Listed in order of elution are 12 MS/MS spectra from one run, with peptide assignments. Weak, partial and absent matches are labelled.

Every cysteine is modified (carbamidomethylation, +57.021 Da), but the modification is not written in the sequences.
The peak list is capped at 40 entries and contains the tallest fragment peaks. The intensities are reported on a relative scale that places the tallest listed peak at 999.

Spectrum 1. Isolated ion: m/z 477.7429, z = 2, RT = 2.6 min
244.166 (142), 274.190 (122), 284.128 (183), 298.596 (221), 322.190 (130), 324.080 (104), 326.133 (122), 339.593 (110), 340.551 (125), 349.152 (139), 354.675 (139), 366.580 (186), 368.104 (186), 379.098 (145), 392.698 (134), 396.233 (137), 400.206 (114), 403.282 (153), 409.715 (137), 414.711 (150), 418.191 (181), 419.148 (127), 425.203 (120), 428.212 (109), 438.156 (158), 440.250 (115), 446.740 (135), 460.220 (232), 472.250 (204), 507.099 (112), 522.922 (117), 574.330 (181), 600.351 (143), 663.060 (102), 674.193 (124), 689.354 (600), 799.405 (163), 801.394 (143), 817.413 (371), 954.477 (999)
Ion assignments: none made
Top hit: unknown
Neutral mass: 953.471 Da

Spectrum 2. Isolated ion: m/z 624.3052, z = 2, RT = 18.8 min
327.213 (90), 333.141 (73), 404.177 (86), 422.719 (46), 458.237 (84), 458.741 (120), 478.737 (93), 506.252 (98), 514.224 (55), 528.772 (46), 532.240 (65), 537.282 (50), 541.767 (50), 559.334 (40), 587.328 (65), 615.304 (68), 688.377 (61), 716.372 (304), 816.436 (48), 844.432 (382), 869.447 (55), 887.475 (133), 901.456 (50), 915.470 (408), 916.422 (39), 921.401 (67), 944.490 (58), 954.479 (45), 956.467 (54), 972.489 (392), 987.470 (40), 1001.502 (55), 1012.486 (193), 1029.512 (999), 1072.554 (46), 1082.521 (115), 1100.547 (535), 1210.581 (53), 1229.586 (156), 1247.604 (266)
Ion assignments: none made
Top hit: no reliable match
Neutral mass: 1246.596 Da

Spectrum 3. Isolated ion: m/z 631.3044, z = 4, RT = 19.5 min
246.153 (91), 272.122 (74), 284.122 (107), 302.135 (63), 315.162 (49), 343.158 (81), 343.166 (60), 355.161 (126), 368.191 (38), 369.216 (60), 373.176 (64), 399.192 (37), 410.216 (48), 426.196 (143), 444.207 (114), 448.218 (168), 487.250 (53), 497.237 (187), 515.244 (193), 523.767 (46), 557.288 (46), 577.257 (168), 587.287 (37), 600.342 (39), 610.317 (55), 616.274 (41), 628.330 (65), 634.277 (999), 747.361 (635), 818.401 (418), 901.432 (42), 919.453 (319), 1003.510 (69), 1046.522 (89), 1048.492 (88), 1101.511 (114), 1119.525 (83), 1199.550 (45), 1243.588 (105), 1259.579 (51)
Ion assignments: none made
Top hit: unassigned
Neutral mass: 2521.188 Da

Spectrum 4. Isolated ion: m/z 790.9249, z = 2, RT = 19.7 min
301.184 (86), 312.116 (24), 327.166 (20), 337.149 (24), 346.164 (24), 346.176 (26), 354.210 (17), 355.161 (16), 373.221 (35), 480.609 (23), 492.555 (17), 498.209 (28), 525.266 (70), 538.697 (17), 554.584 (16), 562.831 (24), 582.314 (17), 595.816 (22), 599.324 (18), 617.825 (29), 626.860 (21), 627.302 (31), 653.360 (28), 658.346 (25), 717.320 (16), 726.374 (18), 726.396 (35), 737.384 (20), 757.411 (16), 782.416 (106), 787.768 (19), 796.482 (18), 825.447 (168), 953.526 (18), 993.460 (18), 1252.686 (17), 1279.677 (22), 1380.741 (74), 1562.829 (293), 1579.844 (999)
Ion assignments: none made
Top hit: unidentified
Neutral mass: 1579.835 Da

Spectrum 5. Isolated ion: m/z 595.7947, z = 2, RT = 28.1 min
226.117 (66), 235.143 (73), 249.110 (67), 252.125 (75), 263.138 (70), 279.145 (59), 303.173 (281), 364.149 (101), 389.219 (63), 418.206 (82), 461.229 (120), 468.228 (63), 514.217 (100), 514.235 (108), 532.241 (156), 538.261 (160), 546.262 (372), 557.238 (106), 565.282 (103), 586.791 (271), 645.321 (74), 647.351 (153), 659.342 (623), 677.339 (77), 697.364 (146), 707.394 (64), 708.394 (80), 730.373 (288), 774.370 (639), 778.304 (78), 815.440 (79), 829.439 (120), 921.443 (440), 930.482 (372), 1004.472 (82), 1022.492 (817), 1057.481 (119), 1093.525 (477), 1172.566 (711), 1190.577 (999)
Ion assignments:
mz,ion
303.173,y3 +GAR
418.206,y4 +D
546.262,y5 +Q
659.342,y6 +I
774.370,y7 +D
921.443,y8 +F
461.229,y8 2+
1022.492,y9 +T
1093.525,y10 +A
532.241,b5
645.321,b6 +I
1004.472,y9-H2O
538.261,y10-H2O 2+
514.235,b5-H2O
586.791,precursor-H2O 2+
1190.577,precursor
364.149,TFD internal
Top hit: PATFDIQDGAR
Reliability: 0.90
Neutral mass: 1189.575 Da; Order not fixed by the main ion series: G9-R11

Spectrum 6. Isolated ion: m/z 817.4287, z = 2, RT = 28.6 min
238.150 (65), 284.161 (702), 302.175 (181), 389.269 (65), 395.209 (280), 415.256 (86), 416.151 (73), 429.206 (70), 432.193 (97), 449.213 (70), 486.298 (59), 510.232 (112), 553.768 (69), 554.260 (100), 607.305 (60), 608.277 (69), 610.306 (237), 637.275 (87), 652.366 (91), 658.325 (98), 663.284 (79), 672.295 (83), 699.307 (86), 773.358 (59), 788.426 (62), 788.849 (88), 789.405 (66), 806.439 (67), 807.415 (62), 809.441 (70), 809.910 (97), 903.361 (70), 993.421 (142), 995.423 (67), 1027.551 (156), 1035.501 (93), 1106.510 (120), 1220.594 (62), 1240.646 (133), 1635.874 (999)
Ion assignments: none made
Top hit: no peptide assigned
Neutral mass: 1632.843 Da

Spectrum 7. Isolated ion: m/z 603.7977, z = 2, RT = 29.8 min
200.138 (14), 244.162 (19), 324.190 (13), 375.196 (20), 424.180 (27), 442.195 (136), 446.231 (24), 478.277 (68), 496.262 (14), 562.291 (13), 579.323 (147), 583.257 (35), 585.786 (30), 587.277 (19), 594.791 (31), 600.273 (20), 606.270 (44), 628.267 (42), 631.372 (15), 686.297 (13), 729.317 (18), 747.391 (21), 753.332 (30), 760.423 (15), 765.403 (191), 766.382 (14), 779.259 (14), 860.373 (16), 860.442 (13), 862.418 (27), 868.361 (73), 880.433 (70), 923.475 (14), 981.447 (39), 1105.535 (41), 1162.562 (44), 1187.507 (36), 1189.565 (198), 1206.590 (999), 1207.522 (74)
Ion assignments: none made
Top hit: not identified
Neutral mass: 1205.581 Da
A peptide near this m/z would explain some peaks: QVLDFCAGGGGK [z=2] - y5 375.196, y7 606.270, y8 753.332, y9 868.361, y10 981.447

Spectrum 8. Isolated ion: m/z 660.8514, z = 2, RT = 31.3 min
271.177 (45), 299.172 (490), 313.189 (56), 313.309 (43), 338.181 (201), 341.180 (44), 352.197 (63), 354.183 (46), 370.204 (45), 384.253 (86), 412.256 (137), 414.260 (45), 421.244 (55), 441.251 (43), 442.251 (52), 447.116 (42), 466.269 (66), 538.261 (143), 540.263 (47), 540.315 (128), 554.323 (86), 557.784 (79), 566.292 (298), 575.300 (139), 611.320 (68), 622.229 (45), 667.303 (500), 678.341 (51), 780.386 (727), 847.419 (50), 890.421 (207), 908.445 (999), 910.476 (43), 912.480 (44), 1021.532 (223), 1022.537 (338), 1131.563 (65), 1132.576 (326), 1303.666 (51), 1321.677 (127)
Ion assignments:
mz,ion
338.181,y2 +YR
538.261,y4 +EA
667.303,y5 +E
780.386,y6 +L
908.445,y7 +Q
1021.532,y8 +I
575.300,y9 2+ +Q
299.172,b3 +VAQ
412.256,b4 +I
540.315,b5 +Q
1132.576,y9-NH3
566.292,y9-H2O 2+
271.177,a3
313.189,AQI internal
1022.537,y8 isotope
Top hit: VAQIQLEEAYR isolated at M+1
Reliability: 0.90
Neutral mass: 1319.688 Da (M+1 peak); Order not fixed by the main ion series: V1-A2, E8-A9, Y10-R11

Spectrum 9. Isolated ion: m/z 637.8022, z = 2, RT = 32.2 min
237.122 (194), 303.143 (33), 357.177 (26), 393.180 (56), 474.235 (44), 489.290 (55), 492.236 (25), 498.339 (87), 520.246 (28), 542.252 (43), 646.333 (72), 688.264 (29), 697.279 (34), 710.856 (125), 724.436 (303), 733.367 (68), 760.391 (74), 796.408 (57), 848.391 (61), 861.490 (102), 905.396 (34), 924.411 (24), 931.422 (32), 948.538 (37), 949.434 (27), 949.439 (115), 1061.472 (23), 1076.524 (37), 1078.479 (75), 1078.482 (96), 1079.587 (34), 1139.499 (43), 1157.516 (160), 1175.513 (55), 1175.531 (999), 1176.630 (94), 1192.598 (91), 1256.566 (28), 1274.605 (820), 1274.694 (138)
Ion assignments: none made
Top hit: no reliable match
Neutral mass: 1273.590 Da
A peptide near this m/z would explain some peaks: TYGAVEVDESHPEPLIR [z=3] - b4 393.180, y4 498.339, y6 724.436, y7 861.490, y10 1192.598

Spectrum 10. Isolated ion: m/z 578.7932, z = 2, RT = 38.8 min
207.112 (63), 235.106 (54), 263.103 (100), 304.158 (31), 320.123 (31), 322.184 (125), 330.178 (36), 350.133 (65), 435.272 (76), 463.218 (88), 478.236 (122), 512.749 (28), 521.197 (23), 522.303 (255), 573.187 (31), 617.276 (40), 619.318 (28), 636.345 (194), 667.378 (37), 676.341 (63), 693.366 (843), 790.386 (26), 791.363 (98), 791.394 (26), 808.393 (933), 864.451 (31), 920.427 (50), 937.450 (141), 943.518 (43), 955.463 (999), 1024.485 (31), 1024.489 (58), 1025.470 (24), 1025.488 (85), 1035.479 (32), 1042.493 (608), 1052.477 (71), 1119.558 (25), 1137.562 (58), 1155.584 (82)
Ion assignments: none made
Top hit: no confident match
Neutral mass: 1155.572 Da
A peptide near this m/z would explain some peaks: LSFDGNSLFR [z=2] - y2 322.184, y3 435.272, b4 463.218, y4 522.303, y5 636.345, y6 693.366, y7 808.393, y8 955.463, y9 1042.493

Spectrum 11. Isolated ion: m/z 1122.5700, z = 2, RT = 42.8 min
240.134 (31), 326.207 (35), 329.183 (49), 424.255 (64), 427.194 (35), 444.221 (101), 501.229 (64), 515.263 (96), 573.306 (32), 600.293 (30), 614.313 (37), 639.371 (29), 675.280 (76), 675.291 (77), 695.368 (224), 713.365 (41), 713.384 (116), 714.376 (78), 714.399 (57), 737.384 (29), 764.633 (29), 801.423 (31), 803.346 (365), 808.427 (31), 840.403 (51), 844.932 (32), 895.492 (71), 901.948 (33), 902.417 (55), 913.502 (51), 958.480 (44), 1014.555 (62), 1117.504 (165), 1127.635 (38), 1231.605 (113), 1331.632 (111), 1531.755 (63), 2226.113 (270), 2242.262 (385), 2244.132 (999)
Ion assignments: none made
Top hit: none found
Neutral mass: 2243.125 Da
A peptide near this m/z would explain some peaks: GSIALNGVSLTLNTVGACAPDGR [z=2] - b4 329.183, y4 444.221, y6 675.291, y8 803.346, y9 902.417, y11 1117.504, y13 1331.632, y15 1531.755

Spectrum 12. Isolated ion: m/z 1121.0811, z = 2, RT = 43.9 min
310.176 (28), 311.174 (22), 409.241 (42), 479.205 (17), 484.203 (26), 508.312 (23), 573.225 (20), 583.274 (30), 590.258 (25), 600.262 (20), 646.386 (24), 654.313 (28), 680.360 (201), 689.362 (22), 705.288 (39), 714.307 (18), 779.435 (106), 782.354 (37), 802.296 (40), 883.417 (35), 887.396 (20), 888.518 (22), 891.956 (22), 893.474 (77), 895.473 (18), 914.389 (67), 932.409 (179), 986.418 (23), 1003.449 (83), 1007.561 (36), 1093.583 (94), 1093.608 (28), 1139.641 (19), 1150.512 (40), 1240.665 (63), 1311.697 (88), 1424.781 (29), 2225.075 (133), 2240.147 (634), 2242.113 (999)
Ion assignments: none made
Top hit: none found
Neutral mass: 2240.148 Da
A peptide near this m/z would explain some peaks: AFNEQDNIAFSINVGDVVYK [z=2] - y2 310.176, y3 409.241, y4 508.312, b5 590.258, y6 680.360, b6 705.288, y7 779.435, y8 893.474, b8 932.409, b9 1003.449, y10 1093.583, b10 1150.512, y11 1240.665, y12 1311.697, y13 1424.781

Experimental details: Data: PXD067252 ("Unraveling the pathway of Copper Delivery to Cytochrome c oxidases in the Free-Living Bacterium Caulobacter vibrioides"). Material from Caulobacter vibrioides NA1000 was analysed. The sample: strain: NA1000; material: whole cells. The proteins underwent trypsin digestion. The spectra were recorded on timsTOF Pro.